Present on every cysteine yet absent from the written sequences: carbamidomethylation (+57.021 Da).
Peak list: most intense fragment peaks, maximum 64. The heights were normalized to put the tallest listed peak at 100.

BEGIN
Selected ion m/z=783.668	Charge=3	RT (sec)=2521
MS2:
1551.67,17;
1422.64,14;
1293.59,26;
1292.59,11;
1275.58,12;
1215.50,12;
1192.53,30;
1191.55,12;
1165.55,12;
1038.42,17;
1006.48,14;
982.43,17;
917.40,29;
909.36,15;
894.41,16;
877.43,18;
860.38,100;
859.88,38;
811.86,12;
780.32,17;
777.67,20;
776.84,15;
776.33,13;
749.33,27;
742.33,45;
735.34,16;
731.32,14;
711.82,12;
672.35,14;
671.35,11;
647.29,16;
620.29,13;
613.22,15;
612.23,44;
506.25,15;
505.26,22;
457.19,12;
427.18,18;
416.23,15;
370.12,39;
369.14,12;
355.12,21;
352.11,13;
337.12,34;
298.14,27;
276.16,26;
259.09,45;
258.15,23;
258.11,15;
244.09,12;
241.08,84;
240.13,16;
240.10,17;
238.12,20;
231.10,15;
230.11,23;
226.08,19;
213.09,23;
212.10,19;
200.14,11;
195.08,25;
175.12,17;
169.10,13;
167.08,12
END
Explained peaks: 276.16 -> y2 +EK; 505.26 -> y4 +TQ; 620.29 -> y5 +D; 749.33 -> y6 +Q[Deamidated]; 877.43 -> y7 +K; 1006.48 -> y8 +E; 1192.53 -> y10 +GE; 1293.59 -> y11 +T; 647.29 -> y11(2+); 1422.64 -> y12 +E; 711.82 -> y12(2+); 1551.67 -> y13 +E; 776.33 -> y13(2+); 811.86 -> y14(2+) +A; 860.38 -> y15(2+) +P; 917.40 -> y16(2+) +N; 258.11 -> b2 +QE; 258.15 -> y2-H2O; 731.32 -> y6-H2O; 1275.58 -> y11-H2O; 240.10 -> b2-H2O; 241.08 -> b2-NH3; 369.14 -> b3-H2O; 370.12 -> b3-NH3; 612.23 -> b5-H2O; 613.22 -> b5-NH3; 780.32 -> b7-H2O; 909.36 -> b8-H2O; 230.11 -> a2; 777.67 -> p-H2O(3+); 169.10 -> internal PA; 212.10 -> internal NP; 213.09 -> internal ET-H2O; 226.08 -> internal EN-H2O; 231.10 -> internal ET; 244.09 -> internal EN; 259.09 -> internal EE; 298.14 -> internal PAE; 427.18 -> internal PAEE; 776.84 -> y13(2+) 13C
Proposed sequence: QEEENPAEETGEEKQ[Deamidated]DTQEK (prob. 95%); alternatively QEEENPAEETGEEKQDTQ[Deamidated]EK (prob. 5%)
Formula: C93H145N25O46; Observed mass: 2347.982 Da; Order not fixed by the main ion series: Q1-E2, G11-E12, T17-Q18, E19-K20

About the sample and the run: Organisms in this study: Macaca mulatta and Rattus norvegicus. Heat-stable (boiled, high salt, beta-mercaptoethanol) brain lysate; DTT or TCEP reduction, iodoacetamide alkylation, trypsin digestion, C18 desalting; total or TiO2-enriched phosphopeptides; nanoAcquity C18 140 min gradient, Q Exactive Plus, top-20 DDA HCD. Sample conditions: material: dorsolateral prefrontal cortex; time: 19.5 years of age; age group: aged, low tau phosphorylation; extract: heat-stable fraction, TiO2 phosphopeptide enrichment. Digested with trypsin.